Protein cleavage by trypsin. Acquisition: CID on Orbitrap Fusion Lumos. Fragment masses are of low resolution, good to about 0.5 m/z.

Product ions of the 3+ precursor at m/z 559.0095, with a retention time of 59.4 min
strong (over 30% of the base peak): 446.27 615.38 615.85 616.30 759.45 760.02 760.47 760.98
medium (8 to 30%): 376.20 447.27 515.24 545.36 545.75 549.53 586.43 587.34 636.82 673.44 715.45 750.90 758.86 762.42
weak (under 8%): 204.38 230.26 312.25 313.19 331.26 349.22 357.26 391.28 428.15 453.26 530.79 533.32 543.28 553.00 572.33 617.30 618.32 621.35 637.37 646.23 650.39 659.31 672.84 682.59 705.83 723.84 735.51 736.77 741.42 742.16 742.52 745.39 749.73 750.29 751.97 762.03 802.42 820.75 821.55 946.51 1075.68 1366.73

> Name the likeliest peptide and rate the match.
[TMT6plex]-TDSLSSLRPIK[TMT6plex]
How sure: 99%
Runners-up: nothing close

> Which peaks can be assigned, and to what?
615.85,y9^2+
446.27,b2
586.43,y3
545.36,b8^2+
515.24,b3-H2O or y7^2+
715.45,b5-H2O
447.27,b2 isotope
376.20,y1
672.84,y10^2+
650.39,b10^2+
331.26,b1
802.42,b6-H2O
533.32,b3
646.23,b4

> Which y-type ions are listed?
y1, y3, y9 and y10.

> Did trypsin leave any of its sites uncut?
It has none.